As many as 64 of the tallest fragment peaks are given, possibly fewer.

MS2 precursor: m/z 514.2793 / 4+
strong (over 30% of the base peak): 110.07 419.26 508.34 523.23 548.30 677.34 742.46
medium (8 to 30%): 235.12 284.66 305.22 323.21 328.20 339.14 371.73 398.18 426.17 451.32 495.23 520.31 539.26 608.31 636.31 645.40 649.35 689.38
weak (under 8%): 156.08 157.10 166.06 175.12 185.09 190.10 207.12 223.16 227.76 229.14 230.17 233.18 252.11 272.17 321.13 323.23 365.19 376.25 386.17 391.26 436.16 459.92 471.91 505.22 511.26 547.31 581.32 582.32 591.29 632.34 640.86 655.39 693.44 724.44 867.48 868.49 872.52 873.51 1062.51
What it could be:
  (tmtpro)-NEEPSSNHIPHGK(tmtpro) | confident, 99%
Elemental formula: C76[13C]14H142N22[15N]4O28
Theoretical neutral mass: 2053.0838 Da
Precursor mass error: +2.1 ppm
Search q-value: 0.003
Protein's organism: Homo sapiens
Order not shown by the fragments: S5-N7, H8-I9
Peak assignments:
451.32,y1
508.34,y2
645.40,y3
323.21,y3++
742.46,y4
371.73,y4++
640.86,y9++
689.38,y10++
459.92,y10+++
419.26,b1
548.30,b2
677.34,b3
1062.51,b7
724.44,y4-H2O
632.34,y9-NH3++
591.29,b8-H2O++
391.26,a1
520.31,a2
649.35,a3
157.10,internal-PS-CO
185.09,internal-PS
207.12,internal-PH-CO
235.12,internal-PH
252.11,internal-NH
321.13,internal-SNH-H2O
339.14,internal-SNH
365.19,internal-NHI
386.17,internal-PSSN
426.17,internal-SSNH
523.23,internal-PSSNH
636.31,internal-PSSNHI
110.07,imm. H
305.22,whole tag

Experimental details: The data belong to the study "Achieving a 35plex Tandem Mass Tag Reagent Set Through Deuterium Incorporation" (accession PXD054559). The biological source of the sample is Homo sapiens. Conditions of this sample: material: cells. Protease: trypsin. Frag. method: HCD.